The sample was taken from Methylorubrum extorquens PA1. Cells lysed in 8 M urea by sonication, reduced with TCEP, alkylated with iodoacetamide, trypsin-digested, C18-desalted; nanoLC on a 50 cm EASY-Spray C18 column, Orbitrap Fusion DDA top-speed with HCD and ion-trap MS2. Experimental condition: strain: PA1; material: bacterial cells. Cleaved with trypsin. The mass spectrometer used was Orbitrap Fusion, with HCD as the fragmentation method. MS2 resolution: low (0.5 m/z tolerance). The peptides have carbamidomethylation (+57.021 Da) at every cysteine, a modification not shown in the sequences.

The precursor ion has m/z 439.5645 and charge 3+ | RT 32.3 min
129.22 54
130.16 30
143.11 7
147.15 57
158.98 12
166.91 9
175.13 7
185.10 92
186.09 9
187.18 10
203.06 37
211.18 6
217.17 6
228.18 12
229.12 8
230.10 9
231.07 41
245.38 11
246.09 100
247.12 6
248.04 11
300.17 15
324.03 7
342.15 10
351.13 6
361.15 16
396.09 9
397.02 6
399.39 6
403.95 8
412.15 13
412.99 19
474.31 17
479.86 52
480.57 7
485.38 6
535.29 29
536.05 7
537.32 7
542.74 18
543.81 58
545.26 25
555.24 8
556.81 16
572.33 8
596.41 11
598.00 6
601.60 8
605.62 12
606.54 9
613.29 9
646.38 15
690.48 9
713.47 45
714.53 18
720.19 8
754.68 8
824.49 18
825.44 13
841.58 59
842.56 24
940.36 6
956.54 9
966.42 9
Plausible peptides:
1. DDQGRVTALDVK: 0.99
Modified residues: none
Molecular formula: C54H93N17O21
Mass error: -1.2 ppm
Protein's organism: Methylorubrum extorquens
Order not fixed by the main ion series: G4-R5
Annotated peaks:
147.15: y1
203.06: a2
228.18: y2-H2O
231.07: b2
246.09: y2
342.15: b3-NH3
361.15: y3
474.31: y4
479.86: y9++
543.81: y10++
545.26: y5
555.24: b5-NH3
572.33: b5
601.60: y11++
646.38: y6
956.54: b9